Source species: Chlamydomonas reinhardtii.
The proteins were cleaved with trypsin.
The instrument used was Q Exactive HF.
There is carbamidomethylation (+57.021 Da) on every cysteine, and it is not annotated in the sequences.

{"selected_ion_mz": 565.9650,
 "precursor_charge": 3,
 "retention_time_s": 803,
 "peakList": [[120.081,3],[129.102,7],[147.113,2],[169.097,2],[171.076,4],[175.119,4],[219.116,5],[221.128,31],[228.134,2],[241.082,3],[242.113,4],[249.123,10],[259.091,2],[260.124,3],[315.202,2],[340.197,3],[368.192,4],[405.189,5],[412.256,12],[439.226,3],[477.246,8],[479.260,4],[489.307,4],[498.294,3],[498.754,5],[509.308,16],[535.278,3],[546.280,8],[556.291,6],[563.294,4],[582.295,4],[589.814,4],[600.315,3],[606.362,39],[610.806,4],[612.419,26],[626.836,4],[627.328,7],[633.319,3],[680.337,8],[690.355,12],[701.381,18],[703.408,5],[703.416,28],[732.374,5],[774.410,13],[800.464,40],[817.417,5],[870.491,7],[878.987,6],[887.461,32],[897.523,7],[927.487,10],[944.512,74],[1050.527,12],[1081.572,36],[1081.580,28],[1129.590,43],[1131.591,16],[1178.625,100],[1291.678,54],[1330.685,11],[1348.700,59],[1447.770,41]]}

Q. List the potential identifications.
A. TFVGP(ox)PHGIQVERDK (90%)

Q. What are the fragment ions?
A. y1 +K = 147.113 | y6 = 774.410 | y8 +GI = 944.512 | y9 +H = 1081.572 | y10 +P = 1178.625 | y10++ = 589.814 | y11 +P(ox) = 1291.678 | y12 +G = 1348.700 | y13 +V = 1447.770 | b2 +TF = 249.123 | b10 = 1050.527 | y1-H2O = 129.102 | y8-NH3 = 927.487 | y12-H2O = 1330.685 | b11-H2O = 1131.591 | a2 = 221.128 | int(GP(ox)) = 171.076 | int(QV) = 228.134 | int(GP(ox)PH) = 405.189 | F immonium = 120.081

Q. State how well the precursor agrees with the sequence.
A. Referenced to the computed m/z of 565.9653, the error is -0.5 ppm.